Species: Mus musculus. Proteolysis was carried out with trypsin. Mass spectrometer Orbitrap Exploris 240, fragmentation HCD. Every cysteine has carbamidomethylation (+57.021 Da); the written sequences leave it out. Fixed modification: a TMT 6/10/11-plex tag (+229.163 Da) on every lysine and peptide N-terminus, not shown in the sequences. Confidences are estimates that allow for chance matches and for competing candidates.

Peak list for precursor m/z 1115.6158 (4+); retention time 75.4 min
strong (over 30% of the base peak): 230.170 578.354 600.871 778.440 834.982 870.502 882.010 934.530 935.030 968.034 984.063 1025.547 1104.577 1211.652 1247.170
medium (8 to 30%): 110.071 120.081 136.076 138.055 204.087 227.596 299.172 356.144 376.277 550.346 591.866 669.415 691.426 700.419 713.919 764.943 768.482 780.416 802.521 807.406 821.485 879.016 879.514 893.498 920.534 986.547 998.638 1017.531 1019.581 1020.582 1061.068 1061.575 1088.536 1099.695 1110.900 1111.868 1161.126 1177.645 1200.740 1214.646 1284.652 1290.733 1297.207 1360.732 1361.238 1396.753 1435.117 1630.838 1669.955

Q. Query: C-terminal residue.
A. Lysine (K).

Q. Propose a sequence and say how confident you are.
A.
  QSKPVTTPEEIAQVATISAN[Deamidated]GDKDIGNIISDAMK (95%)

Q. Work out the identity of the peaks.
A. b10 2+ 778.440 | b12 2+ 870.502 | b13 2+ iso1 935.030 | y14 2+ 968.034 | cleaved tag 230.170 | b13 2+ 934.530 | b11 2+ 834.982 | y3 578.354 | b7 2+ 600.871 | y15 2+ 1025.547 | y20 2+ 1247.170 | y19 2+ 1211.652 | y17 2+ 1104.577 | b14 2+ 984.063 | y12 2+ 882.010 | y1 376.277 | b9 2+ 713.919 | y5 780.416 | y18 2+ 1161.126 | b7 1200.740 | y22 2+ iso1 1361.238 | y6 893.498 | b6 2+ 550.346 | b3 802.521 | y16 2+ iso1 1061.575 | y10 1290.733 | b15 2+ 1019.581 | AQV internal 299.172 | PEE internal 356.144 | y9 1177.645 | y16 2+ 1061.068 | b6 1099.695 | y22 2+ 1360.732 | b7-H2O 2+ 591.866 | b5 998.638

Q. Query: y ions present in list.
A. y1, y3, y5, y6, y9, y10, y12, y14, y15, y16, y17, y18, y19, y20 and y22.

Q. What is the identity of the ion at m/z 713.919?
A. Peak at m/z 713.919, assigned b9 2+: the first 9 residues (QSKPVTTPE), charge 2+.